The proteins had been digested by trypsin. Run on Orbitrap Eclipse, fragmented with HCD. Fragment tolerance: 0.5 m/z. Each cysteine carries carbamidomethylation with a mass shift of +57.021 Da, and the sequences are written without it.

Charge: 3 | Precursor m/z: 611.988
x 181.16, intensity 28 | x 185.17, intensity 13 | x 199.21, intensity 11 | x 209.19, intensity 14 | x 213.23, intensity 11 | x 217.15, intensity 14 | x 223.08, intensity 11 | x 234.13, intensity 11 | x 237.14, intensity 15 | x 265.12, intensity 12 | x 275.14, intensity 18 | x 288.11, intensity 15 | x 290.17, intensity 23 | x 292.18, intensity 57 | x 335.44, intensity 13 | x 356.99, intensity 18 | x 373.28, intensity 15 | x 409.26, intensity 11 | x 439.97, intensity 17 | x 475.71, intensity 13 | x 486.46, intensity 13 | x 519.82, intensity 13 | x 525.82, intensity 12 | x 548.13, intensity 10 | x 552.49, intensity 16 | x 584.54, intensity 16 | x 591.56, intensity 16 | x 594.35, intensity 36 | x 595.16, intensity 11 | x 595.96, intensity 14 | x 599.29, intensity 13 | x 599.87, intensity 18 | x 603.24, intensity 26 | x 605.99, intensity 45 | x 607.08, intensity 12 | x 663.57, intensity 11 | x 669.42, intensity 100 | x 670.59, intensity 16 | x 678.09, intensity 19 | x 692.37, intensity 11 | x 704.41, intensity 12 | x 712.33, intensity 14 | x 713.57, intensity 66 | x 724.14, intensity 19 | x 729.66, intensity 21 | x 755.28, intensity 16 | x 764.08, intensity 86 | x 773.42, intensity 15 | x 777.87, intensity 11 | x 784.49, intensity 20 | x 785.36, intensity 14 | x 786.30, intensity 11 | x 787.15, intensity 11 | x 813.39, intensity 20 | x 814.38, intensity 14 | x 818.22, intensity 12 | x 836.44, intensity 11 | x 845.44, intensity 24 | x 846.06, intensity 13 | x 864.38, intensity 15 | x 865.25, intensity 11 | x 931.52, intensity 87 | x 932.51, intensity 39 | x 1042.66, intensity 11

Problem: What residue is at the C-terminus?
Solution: Threonine, T.

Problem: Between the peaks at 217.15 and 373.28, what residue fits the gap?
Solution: The gap amounts to 156.13; the matching residue is arginine (R) at residue mass 156.10.

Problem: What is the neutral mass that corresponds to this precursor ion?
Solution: In daltons, 1832.942, from (m/z − 1.00728) × 3.

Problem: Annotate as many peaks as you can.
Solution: 764.08 y13++, 713.57 y12++, 605.99 prec-H2O+++, 845.44 y14++, 290.17 b3-H2O, 813.39 y7, 678.09 y11++, 755.28 b7, 373.28 y3, 712.33 y6, 217.15 y2, 475.71 y8++, 486.46 y4, 599.29 y5, 409.26 b4

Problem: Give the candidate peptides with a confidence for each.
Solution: GSYTAQFEHTILLRPT, almost certain

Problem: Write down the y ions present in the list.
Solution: y2, y3, y4, y5, y6, y7, y8, y11, y12, y13 and y14.

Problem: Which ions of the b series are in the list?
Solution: b4 and b7.

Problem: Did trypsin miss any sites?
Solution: There are none.

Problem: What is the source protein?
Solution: Methionine aminopeptidase 2 (Metap2, O08663), residues 452 to 467.